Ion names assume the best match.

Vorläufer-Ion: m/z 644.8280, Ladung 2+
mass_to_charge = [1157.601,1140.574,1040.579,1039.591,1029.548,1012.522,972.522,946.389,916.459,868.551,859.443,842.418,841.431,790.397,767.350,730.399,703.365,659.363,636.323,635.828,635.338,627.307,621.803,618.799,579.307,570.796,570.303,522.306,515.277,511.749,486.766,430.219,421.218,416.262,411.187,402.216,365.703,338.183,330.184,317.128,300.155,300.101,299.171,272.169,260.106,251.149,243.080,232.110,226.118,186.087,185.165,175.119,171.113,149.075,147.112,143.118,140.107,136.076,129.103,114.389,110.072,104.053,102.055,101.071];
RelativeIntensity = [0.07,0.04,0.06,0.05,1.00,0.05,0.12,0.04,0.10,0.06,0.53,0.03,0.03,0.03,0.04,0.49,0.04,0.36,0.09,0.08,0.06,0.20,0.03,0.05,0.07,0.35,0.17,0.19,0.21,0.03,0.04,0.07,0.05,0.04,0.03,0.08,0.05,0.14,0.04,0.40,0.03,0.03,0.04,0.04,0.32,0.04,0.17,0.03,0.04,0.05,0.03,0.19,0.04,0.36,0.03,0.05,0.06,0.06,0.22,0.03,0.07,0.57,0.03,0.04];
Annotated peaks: 175.119 -> y1 +R | 338.183 -> y2 +Y | 522.306 -> y3 +K(+56.03) | 659.363 -> y4 +H | 730.399 -> y5 +A | 365.703 -> y5^2 | 859.443 -> y6 +E | 972.522 -> y7 +L | 486.766 -> y7^2 | 1029.548 -> y8 +G | 515.277 -> y8^2 | 1157.601 -> y9 +Q | 579.307 -> y9^2 | 260.106 -> b2 +MQ | 317.128 -> b3 +G | 767.350 -> b7 | 841.431 -> y6-H2O | 842.418 -> y6-NH3 | 421.218 -> y6-H2O^2 | 1012.522 -> y8-NH3 | 1140.574 -> y9-NH3 | 570.303 -> y9-H2O^2 | 570.796 -> y9-NH3^2 | 243.080 -> b2-NH3 | 300.101 -> b3-NH3 | 232.110 -> a2 | 635.828 -> parent-H2O^2 | 143.118 -> GL-CO internal | 171.113 -> GL internal | 186.087 -> QG internal | 299.171 -> QGL internal | 300.155 -> GLE internal | 101.071 -> Imm-Q | 102.055 -> Imm-E | 104.053 -> Imm-M | 110.072 -> Imm-H | 136.076 -> Imm-Y
Best candidate: MQGLEAHK(+56.03)YR (prob. 90%)
PTMs: propionylation on K8
Chemical formula: C56H89N17O16S
Monoisotopic mass: 1287.6394 Da
Mass error: +1.6 ppm
Intensity explained: 76%
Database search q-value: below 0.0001
Protein: Tricarboxylate transport protein, mitochondrial (SLC25A1, P53007)
Position in protein: 248-257
Protein's organism: Homo sapiens
Neutral mass: 1287.641 Da

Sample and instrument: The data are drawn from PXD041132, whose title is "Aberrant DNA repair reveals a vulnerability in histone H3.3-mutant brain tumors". The sample analysed here came from Homo sapiens. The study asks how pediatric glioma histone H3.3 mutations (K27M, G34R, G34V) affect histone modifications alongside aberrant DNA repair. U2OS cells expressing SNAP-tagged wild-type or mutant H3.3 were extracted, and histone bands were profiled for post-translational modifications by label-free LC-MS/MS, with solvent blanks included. Total extracts run on SDS-PAGE; histone and SNAP-H3.3 bands excised, propionylated, trypsin digested, C8 StageTip cleaned; C18 nanoLC 50-min gradient, Q Exactive HF DDA top10. The sample: strain: U2OS; material: cells (histone gel bands from total extract). Digest: trypsin. These are HCD spectra acquired on Q Exactive HF.